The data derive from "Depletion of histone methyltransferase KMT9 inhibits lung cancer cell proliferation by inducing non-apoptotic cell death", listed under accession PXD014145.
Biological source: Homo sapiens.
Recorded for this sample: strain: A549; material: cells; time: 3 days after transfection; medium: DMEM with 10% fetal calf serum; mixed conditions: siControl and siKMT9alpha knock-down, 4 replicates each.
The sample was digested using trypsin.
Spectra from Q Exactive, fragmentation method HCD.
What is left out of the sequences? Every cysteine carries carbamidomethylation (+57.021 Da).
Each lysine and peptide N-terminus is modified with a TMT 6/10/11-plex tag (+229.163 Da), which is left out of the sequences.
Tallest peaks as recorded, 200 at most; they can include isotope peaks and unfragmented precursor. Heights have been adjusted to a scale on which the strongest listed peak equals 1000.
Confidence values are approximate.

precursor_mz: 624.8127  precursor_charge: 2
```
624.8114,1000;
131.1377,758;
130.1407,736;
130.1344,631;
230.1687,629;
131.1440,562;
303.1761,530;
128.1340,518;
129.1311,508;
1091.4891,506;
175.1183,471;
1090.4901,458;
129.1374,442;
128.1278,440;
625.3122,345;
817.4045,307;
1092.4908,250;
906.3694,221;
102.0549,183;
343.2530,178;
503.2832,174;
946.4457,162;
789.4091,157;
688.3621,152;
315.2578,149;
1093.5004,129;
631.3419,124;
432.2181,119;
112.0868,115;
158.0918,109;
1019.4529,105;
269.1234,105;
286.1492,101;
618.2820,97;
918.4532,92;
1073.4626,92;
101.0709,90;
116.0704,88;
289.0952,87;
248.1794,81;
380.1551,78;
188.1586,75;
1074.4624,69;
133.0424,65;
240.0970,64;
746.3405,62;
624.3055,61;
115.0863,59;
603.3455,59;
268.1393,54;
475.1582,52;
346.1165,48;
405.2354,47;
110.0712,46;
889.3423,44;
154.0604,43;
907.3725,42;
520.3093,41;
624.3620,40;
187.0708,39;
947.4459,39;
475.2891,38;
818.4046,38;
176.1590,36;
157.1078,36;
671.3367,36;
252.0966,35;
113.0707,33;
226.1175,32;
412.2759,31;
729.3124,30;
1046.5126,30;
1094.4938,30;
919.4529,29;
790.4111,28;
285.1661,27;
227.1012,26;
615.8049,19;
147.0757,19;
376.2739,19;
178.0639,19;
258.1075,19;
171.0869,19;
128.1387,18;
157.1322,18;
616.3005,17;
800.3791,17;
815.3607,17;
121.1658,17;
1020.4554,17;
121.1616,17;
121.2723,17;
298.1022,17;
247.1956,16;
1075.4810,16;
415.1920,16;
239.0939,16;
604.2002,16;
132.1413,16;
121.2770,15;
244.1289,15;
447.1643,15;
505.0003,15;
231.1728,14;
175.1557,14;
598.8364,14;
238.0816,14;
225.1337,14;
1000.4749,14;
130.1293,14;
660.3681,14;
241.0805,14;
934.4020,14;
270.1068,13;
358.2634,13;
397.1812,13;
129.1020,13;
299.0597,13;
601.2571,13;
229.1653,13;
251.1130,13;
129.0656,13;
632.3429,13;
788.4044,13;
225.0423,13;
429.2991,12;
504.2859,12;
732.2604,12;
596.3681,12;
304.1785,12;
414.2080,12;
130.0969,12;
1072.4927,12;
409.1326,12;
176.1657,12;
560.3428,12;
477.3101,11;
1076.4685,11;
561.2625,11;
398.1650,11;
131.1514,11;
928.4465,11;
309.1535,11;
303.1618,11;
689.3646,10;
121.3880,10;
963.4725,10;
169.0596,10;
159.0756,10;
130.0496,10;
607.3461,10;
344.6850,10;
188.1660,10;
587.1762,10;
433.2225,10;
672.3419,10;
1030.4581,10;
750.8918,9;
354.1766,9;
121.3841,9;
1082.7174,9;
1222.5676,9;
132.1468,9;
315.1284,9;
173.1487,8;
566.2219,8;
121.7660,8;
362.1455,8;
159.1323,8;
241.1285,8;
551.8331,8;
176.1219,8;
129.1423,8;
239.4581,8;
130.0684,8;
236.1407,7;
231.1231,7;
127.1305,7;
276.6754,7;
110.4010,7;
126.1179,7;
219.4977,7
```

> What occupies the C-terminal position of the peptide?
That is arginine (R).

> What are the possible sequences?
ICQGEEQR 99%

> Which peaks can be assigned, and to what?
{"101.0709": "imm(Q)", "102.0549": "imm(E)", "112.0868": "imm(R-NH3)", "126.1179": "reporter ion", "127.1305": "reporter ion", "128.1278": "reporter ion", "128.1340": "reporter ion", "128.1387": "reporter ion", "129.1311": "reporter ion", "129.1374": "reporter ion", "129.1423": "reporter ion", "130.1293": "reporter ion", "130.1344": "reporter ion", "130.1407": "reporter ion", "131.1377": "reporter ion", "131.1440": "reporter ion", "131.1514": "reporter ion", "132.1413": "reporter ion isotope", "132.1468": "reporter ion isotope", "133.0424": "imm(C(cam))", "157.1078": "y1-H2O", "158.0918": "y1-NH3", "159.0756": "internal GE-CO", "169.0596": "internal GE-H2O", "175.1183": "y1", "176.1219": "y1 isotope", "187.0708": "internal GE", "230.1687": "intact tag", "231.1728": "intact tag isotope", "240.0970": "internal EQ-H2O", "258.1075": "internal EQ", "285.1661": "y2-H2O", "286.1492": "y2-NH3", "289.0952": "internal CQ", "303.1761": "y2", "304.1785": "y2 isotope", "315.1284": "internal QGE", "315.2578": "a1", "343.2530": "b1", "346.1165": "internal CQG", "414.2080": "y3-H2O", "415.1920": "y3-NH3", "432.2181": "y3", "433.2225": "y3 isotope", "475.1582": "internal CQGE", "475.2891": "a2", "503.2832": "b2", "504.2859": "b2 isotope", "561.2625": "y4", "601.2571": "y5-NH3", "603.3455": "a3", "615.8049": "parent-H2O^2+", "618.2820": "y5", "624.8114": "parent^2+", "625.3122": "parent^2+ isotope", "631.3419": "b3", "632.3429": "b3 isotope", "660.3681": "a4", "671.3367": "b4-NH3", "672.3419": "b4-NH3 isotope", "688.3621": "b4", "689.3646": "b4 isotope", "729.3124": "y6-NH3", "746.3405": "y6", "789.4091": "a5", "790.4111": "a5 isotope", "800.3791": "b5-NH3", "817.4045": "b5", "818.4046": "b5 isotope", "889.3423": "y7-NH3", "906.3694": "y7", "907.3725": "y7 isotope", "918.4532": "a6", "919.4529": "a6 isotope", "946.4457": "b6", "947.4459": "b6 isotope"}

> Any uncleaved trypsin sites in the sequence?
None present.

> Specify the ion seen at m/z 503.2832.
m/z 503.2832 is due to b2, that is, the first 2 residues (IC), charge 1+.

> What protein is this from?
MHC class I polypeptide-related sequence A (MICA, Q29983), residues 272 to 279.

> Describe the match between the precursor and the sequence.
m/z (calc) = 624.8138; error = -1.8 ppm.